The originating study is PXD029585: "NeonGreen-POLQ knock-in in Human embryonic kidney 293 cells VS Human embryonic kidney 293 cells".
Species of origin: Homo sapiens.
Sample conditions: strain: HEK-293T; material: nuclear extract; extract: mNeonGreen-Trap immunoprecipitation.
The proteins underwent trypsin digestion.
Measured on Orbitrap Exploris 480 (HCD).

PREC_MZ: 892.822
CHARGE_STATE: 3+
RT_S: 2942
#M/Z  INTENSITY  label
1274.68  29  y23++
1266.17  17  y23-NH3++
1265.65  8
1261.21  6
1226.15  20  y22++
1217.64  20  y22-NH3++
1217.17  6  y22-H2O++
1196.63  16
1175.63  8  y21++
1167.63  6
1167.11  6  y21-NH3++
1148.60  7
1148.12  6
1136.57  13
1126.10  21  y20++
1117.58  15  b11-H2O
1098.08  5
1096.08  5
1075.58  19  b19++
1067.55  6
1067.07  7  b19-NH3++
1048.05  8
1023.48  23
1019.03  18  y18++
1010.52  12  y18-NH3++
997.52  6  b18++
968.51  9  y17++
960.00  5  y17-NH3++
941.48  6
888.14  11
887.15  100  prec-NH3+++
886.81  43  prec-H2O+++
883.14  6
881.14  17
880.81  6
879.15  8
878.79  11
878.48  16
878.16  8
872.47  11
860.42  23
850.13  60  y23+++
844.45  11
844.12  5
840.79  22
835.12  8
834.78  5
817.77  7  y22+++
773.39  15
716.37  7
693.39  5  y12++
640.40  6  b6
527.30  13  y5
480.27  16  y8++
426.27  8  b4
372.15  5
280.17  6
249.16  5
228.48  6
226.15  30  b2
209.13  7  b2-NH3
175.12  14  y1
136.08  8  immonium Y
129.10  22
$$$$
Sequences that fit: {"KPTVTLTYGSSRPSIEIYRPPASR": "90%"}
Mods: none; Elemental formula: C119H194N34O36; Calculated mass: 2675.4395 Da; Intensity explained: 60%; Source protein: Zinc finger CCCH domain-containing protein 14 (ZC3H14, Q6PJT7); Precursor neutral mass: 2675.444 Da